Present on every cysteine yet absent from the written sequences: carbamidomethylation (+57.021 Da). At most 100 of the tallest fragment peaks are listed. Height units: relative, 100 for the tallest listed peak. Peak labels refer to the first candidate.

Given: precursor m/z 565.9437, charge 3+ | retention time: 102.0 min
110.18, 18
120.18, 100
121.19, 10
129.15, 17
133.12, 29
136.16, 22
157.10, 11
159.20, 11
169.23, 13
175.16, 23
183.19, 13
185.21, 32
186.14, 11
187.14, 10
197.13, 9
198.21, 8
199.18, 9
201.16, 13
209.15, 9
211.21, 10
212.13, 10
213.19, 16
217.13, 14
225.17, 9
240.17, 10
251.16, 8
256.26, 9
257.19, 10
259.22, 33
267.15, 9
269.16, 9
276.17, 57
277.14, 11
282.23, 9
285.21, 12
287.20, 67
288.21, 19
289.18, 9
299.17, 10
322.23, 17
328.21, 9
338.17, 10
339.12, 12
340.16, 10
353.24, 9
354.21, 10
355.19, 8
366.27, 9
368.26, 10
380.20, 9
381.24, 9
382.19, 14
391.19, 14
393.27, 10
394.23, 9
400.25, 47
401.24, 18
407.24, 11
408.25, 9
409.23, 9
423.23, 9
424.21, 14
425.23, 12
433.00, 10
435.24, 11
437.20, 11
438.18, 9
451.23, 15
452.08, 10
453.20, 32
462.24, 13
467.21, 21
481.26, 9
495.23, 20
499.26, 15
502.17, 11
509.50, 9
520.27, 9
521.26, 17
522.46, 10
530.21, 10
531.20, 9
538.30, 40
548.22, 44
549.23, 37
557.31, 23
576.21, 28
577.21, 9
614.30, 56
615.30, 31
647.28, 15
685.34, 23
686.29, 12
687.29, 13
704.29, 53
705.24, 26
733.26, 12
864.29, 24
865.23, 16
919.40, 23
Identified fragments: 120.18 -> imm F, 157.10 -> y1-H2O, 175.16 -> y1, 259.22 -> a2, 269.16 -> b2-H2O, 276.17 -> y2, 287.20 -> b2, 382.19 -> b3-H2O, 391.19 -> y3, 400.25 -> b3, 401.24 -> b3 isotope, 462.24 -> y4, 481.26 -> b4-H2O, 499.26 -> b4, 576.21 -> y5, 577.21 -> y5 isotope, 614.30 -> b5, 647.28 -> y6, 685.34 -> b6, 686.29 -> b6 isotope, 704.29 -> y7, 864.29 -> y8, 865.23 -> y8 isotope
Best hit: (+26.02)-LFIVDAFCGANADTR (90%)
Modifications: an acetaldehyde adduct on the N-terminus
Monoisotopic mass: 1694.8086 Da
Observed mass: 1694.809 Da
Order not fixed by the main ion series: L1-F2

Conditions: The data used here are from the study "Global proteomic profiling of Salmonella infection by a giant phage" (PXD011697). Sample organism: Salmonella phage SPN3US. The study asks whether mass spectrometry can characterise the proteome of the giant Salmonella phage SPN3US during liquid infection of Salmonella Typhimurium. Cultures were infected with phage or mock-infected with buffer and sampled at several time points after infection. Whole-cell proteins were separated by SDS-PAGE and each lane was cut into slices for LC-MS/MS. The sample: material: cells; medium: M9CA medium with glucose. Enzymatic digestion was performed using trypsin. Spectra were acquired on Orbitrap Fusion Lumos. Fragment tolerance: 0.5 m/z.